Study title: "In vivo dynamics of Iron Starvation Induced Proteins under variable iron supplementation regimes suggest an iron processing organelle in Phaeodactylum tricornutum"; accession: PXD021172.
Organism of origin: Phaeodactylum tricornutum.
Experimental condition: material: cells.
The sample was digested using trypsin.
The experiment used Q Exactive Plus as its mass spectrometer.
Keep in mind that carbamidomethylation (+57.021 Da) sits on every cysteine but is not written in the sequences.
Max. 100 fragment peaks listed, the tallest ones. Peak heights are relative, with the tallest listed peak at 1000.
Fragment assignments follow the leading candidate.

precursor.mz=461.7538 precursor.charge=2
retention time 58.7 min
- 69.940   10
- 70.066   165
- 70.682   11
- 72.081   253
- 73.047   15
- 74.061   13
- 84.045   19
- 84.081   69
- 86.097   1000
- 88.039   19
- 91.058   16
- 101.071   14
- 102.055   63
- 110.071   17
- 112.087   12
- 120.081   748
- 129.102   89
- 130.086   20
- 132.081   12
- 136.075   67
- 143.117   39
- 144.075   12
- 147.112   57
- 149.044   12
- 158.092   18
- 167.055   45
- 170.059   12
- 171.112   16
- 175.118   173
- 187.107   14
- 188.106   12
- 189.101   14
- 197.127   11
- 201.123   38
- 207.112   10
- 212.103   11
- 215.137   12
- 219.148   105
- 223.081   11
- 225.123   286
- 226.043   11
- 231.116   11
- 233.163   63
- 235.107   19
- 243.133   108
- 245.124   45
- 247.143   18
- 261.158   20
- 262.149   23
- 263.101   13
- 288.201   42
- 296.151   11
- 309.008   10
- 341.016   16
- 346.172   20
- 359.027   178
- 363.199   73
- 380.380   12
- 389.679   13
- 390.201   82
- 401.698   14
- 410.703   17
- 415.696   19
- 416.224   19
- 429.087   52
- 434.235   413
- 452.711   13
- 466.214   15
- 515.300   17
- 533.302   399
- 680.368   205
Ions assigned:
175.12 y1 +R
262.15 y2 +S
363.20 y3 +T
434.24 y4 +A
533.30 y5 +V
680.37 y6 +F
243.13 b2 +[+42.0106]-SL
390.20 b3 +F
158.09 y1-NH3
245.12 y2-NH3
346.17 y3-NH3
416.22 y4-H2O
225.12 b2-H2O
102.06 a1
215.14 a2
143.12 int VA-CO
171.11 int VA
219.15 int FV-CO
233.16 int LF-CO
247.14 int FV
261.16 int LF
72.08 immonium V
74.06 immonium T
86.10 immonium L/I
112.09 immonium R-NH3
120.08 immonium F
Assignment: [+42.0106]-SLFVATSR [0.99]
Theoretical neutral mass: 921.4920 Da | Error: +1.2 ppm | From protein: Saccharopine dehydrogenase NADP binding domain-containing protein (PHATRDRAFT_41409, B7GE54) | Precursor neutral mass: 921.493 Da